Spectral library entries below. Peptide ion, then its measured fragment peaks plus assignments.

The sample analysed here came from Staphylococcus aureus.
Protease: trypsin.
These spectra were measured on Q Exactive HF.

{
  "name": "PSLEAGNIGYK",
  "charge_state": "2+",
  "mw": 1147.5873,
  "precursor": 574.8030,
  "msms": [[84.045,0.060,"imm. E-H2O"],[84.081,0.147,"imm. K-NH3"],[86.097,0.378,"imm. L/I"],[87.056,0.030,"imm. N"],[91.055,0.083],[101.071,0.025],[102.055,0.086,"imm. E"],[104.053,0.033],[110.072,0.073],[119.049,0.064],[120.081,0.263],[129.102,0.243,"y1-H2O"],[130.086,0.106,"y1-NH3"],[136.076,1.000,"imm. Y"],[147.044,0.026],[147.113,0.166,"y1"],[156.077,0.020],[157.097,0.124,"a2"],[159.092,0.038],[167.082,0.076,"b2-H2O"],[169.134,0.027],[171.077,0.022],[173.129,0.043,"SL-CO internal"],[175.119,0.036],[185.092,0.101,"b2"],[187.144,0.019],[191.118,0.055],[197.129,0.021],[200.140,0.020,"NI-CO internal"],[201.087,0.030,"EA internal"],[201.123,0.040,"SL internal"],[202.087,0.072],[215.139,0.042,"LE-CO internal"],[217.082,0.027],[219.080,0.054],[219.113,0.059],[220.097,0.021],[228.135,0.036,"NI internal"],[230.077,0.042],[233.165,0.037],[243.133,0.023,"LE internal"],[247.075,0.024],[261.160,0.018],[262.140,0.022],[265.118,0.308],[280.166,0.027,"b3-H2O"],[293.113,0.135],[294.181,0.113],[310.177,0.026,"y2"],[343.162,0.063],[364.151,0.030],[367.198,0.063,"y3"],[409.208,0.034,"b4-H2O"],[480.281,0.037,"y4"],[507.226,0.019],[523.251,0.044],[636.335,0.029],[637.338,0.041],[651.348,0.024,"y6"],[722.383,0.048,"y7"],[784.407,0.025],[851.425,0.023,"y8"],[855.446,0.042],[1051.545,0.027,"y10"]]
}
Probability correct: 99%